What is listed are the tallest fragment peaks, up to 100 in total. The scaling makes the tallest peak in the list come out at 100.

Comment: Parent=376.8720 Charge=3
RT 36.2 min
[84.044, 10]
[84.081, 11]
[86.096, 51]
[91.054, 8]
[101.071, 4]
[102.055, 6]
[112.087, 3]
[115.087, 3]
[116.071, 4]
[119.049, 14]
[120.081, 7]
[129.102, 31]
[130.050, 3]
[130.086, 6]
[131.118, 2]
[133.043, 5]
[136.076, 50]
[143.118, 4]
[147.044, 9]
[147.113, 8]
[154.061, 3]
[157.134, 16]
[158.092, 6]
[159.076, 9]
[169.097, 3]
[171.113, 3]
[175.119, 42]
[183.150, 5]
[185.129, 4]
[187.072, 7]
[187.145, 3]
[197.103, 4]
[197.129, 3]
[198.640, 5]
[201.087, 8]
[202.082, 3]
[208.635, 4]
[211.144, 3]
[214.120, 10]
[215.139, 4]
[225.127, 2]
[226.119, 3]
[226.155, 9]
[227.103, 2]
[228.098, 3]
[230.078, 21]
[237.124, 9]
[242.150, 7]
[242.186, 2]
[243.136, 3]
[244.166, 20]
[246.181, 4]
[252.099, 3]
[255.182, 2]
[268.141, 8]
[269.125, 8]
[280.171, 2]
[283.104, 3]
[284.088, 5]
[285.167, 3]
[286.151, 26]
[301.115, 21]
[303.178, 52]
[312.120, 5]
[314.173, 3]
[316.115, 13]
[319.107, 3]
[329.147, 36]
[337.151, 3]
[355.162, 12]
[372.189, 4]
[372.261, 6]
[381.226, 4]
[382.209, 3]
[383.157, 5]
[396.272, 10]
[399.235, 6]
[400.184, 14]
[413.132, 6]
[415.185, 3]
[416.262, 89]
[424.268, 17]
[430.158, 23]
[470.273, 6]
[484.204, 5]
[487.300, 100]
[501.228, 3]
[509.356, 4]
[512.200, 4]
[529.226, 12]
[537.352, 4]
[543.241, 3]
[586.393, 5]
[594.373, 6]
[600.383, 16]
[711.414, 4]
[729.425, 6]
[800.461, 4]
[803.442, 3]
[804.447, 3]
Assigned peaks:
ion	m/z
y(1)+ +R	175.119
y(2)+ +Q	303.178
y(3)+ +L	416.262
y(3)++	208.635
y(4)+ +A	487.300
y(5)+ +I	600.383
y(6)+ +E	729.425
y(7)+ +A	800.461
b(2)+ +VN	214.120
b(3)+ +D	329.147
b(4)+ +A	400.184
b(5)+ +E	529.226
y(1)-NH3+	158.092
y(2)-H2O+	285.167
y(2)-NH3+	286.151
y(3)-NH3+	399.235
y(4)-NH3+	470.273
y(6)-H2O+	711.414
b(3)-NH3+	312.120
b(4)-NH3+	383.157
b(5)-NH3+	512.200
a(4)+	372.189
a(5)+	501.228
internal IA-CO	157.134
internal DA-CO	159.076
internal IA	185.129
internal DA	187.072
internal AE	201.087
internal ND-CO	202.082
internal EI-CO	215.139
internal ND	230.078
internal LQ	242.150
internal EI	243.136
internal NDA	301.115
internal AEI	314.173
internal DAE	316.115
internal NDAE	430.158
imm. E-H2O	84.044
imm. L/I	86.096
imm. Q	101.071
imm. E	102.055
imm. R-NH3	112.087
Possible peptides:
1) VNDAEIALQR, 0.99
Formula: C47H81N15O17
Monoisotopic mass: 1127.5935 Da
Precursor error: +0.6 ppm
Intensity explained: 63%
Backbone bonds with an ion: 8 of 9
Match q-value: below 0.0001
Neutral mass: 1127.594 Da

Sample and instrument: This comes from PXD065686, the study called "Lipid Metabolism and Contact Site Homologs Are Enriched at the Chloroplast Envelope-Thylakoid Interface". In terms of species, the sample is from Lathyrus oleraceus. Conditions of this sample: material: chloroplast membrane fraction; extract: sucrose gradient membrane fraction, in-gel tryptic digest. Protein cleavage by trypsin. Measured on Orbitrap Eclipse.